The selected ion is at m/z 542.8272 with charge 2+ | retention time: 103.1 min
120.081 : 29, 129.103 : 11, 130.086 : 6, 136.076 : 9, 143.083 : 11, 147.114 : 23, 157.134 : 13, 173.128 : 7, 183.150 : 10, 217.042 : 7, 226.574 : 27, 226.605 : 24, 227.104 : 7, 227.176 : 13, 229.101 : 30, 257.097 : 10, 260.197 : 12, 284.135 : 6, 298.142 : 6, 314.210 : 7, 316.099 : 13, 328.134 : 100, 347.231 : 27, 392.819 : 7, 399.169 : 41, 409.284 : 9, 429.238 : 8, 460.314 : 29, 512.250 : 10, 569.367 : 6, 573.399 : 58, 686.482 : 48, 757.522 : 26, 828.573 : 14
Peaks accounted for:
mz,ion
147.114,y1
260.197,y2
347.231,y3
460.314,y4
573.399,y5
686.482,y6
757.522,y7
257.097,b2
328.134,b3
399.169,b4
512.250,b5
129.103,y1-H2O
130.086,y1-NH3
229.101,a2
143.083,int(AA)
227.176,int(IL)
314.210,int(LLS)
Best hit: C[Pyro-carbamidomethyl]LAAILLSIK
Reliability: more likely than not, 75%

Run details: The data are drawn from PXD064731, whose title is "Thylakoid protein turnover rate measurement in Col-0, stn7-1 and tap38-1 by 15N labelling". Biological source: Arabidopsis thaliana. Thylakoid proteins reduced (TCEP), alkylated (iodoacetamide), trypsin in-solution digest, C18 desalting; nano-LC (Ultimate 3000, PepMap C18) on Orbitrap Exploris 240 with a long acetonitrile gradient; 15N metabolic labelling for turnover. Recorded for this sample: strain: Col-0; genotype: wild type; treatment: 15N metabolic labelling. Proteolysis was carried out with trypsin. Spectra were acquired by HCD fragmentation; the instrument was Orbitrap Exploris 240.